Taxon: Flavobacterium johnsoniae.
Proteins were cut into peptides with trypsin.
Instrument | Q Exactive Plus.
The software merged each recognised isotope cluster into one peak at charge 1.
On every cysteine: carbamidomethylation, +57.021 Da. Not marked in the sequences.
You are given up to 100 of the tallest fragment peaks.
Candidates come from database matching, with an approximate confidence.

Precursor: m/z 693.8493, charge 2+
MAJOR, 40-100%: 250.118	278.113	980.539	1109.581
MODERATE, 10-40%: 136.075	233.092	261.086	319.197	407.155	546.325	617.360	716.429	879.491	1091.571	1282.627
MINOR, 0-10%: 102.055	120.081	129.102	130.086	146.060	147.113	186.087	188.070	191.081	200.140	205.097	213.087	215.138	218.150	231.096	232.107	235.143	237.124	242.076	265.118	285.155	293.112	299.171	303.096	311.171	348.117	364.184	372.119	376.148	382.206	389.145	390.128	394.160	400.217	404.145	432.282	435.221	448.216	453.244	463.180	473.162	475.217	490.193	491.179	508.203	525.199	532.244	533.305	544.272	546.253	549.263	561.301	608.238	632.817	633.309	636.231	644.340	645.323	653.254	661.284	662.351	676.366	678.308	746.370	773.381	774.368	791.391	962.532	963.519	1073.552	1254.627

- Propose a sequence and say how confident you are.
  {"NYETYVANITAK": "99%"}

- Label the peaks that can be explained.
  102.055 = imm. E | 129.102 = y1-H2O | 130.086 = y1-NH3 | 136.075 = imm. Y | 147.113 = y1 | 186.087 = internal AN | 200.140 = y2-H2O | 213.087 = internal ET-H2O | 215.138 = internal IT | 218.150 = y2 | 231.096 = internal ET | 237.124 = internal TY-CO | 250.118 = a2 | 261.086 = b2-NH3 | 265.118 = internal TY | 278.113 = b2 | 285.155 = internal VAN | 293.112 = internal YE | 299.171 = internal ANI | 319.197 = y3 | 364.184 = internal TYV | 376.148 = internal YET-H2O | 389.145 = b3-H2O | 390.128 = b3-NH3 | 394.160 = internal YET | 400.217 = internal ANIT | 407.155 = b3 | 432.282 = y4 | 435.221 = internal TYVA | 448.216 = internal YVAN | 490.193 = b4-H2O | 491.179 = b4-NH3 | 508.203 = b4 | 546.325 = y5 | 617.360 = y6 | 653.254 = b5-H2O | 716.429 = y7 | 879.491 = y8 | 962.532 = y9-H2O | 963.519 = y9-NH3 | 980.539 = y9 | 1091.571 = y10-H2O | 1109.581 = y10 | 1254.627 = y11-H2O